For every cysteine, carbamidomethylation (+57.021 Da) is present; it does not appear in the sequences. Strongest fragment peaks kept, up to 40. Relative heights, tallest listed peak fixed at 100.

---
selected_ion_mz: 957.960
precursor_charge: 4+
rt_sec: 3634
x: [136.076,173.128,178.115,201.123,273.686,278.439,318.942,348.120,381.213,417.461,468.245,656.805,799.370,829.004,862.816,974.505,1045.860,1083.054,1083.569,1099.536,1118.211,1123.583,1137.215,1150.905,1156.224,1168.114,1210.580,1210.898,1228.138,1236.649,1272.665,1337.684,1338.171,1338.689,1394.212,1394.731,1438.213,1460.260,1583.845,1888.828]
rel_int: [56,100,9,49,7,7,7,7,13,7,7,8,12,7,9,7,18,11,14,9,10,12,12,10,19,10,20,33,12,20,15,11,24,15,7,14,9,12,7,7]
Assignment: TVYGGGCSEMLMAHAVTQLANRTPGKEAVAMESYAK (very likely)
Mods: only the fixed ones
Chemical formula: C162H262N46O53S4
Calculated monoisotopic mass: 3827.8103 Da
Protein match: T-complex protein 1 subunit beta (CCT2, P78371)
Order not shown by the fragments: T1-V2, Y3-M10, M12-A13, A15-V16, T17-V29, A30-E32, Y34-K36
Fragment ions:
- 173.128: a2
- 136.076: imm Y
- 201.123: b2
- 1236.649: y23^2
- 381.213: y3
- 1123.583: y21-18^2
- 1228.138: y23-17^2
- 799.370: y7
- 1337.684: y25^2
- 1083.054: y20^2
- 1168.114: y22^2
- 468.245: y4
- 1394.212: y26^2
- 348.120: SEM internal

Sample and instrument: The sample originates from Homo sapiens. Conditions of this sample: clinical group: histologically normal; time: fetal; material: ovary; extract: basic reversed-phase peptide fractionation; method: basic reversed-phase fractionation, LTQ Orbitrap Elite; fraction: 01. The peptides come from proteins digested with trypsin. Fragmented using HCD.